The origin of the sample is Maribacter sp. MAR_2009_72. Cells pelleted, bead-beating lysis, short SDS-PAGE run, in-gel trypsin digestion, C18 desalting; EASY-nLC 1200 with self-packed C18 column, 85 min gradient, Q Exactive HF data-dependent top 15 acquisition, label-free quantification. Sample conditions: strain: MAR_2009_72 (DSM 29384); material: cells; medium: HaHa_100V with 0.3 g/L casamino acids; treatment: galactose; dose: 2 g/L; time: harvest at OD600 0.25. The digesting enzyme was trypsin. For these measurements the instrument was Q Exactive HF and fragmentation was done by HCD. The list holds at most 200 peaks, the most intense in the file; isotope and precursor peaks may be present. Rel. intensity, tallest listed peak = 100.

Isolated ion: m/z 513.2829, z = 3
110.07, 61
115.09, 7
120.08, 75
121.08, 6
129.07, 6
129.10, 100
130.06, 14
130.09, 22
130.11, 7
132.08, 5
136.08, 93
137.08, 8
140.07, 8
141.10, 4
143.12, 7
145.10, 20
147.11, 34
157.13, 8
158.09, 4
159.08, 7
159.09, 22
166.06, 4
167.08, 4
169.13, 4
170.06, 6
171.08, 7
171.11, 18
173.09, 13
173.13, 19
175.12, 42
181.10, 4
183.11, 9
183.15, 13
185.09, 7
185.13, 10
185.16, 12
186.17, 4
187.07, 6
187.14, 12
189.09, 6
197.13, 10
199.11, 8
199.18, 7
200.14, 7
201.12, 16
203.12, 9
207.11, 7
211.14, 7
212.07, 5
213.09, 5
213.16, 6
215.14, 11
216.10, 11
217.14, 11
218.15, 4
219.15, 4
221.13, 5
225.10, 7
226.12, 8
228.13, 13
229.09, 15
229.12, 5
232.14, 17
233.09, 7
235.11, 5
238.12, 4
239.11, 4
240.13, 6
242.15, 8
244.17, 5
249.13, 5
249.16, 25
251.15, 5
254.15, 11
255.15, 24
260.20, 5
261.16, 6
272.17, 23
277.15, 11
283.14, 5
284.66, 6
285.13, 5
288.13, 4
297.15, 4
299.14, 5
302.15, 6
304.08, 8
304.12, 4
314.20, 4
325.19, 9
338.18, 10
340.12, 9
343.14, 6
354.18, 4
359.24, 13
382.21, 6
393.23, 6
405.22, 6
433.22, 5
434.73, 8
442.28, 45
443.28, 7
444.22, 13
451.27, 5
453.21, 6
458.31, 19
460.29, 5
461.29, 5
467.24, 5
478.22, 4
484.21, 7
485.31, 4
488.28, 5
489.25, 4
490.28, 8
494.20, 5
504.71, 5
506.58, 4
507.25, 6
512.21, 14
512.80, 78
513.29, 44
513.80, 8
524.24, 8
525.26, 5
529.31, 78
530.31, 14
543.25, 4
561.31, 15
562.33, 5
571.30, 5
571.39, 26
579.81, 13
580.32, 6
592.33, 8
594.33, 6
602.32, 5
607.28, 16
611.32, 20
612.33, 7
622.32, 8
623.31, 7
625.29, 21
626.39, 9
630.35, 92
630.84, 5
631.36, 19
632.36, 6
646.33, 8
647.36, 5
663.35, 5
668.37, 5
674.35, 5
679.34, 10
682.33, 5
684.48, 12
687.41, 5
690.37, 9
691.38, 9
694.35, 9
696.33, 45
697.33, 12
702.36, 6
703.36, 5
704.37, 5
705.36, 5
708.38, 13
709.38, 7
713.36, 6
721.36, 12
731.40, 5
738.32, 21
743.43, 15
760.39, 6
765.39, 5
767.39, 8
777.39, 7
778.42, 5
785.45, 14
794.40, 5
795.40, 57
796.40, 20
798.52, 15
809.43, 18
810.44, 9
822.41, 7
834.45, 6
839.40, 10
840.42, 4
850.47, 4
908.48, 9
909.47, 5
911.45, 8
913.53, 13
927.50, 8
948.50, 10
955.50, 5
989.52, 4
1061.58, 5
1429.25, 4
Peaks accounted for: 175.12 y1 | 272.17 y2 | 442.28 y4 | 529.31 y5 | 630.35 y6 | 743.43 y7 | 913.53 y9 | 173.09 b2 | 625.29 b6 | 696.33 b7 | 795.40 b8 | 908.48 b9 | 158.09 y1-NH3 | 255.15 y2-NH3 | 612.33 y6-H2O | 494.20 b5-H2O | 607.28 b6-H2O | 777.39 b8-H2O | 145.10 a2 | 338.18 internal SHI | 340.12 internal DSH | 110.07 immonium H | 443.28 y4 M+1 | 530.31 y5 M+1 | 631.36 y6 M+1 | 632.36 y6 M+2 | 697.33 b7 M+1 | 796.40 b8 M+1 | 909.47 b9 M+1
Ranked matches:
#1 TADSHIAVITSGIPR	firm
PTMs: none | Formula: C66H112N20O22 | Calculated monoisotopic mass: 1536.8260 Da | Precursor error: +0.6 ppm | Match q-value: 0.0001 | Precursor neutral mass: 1536.827 Da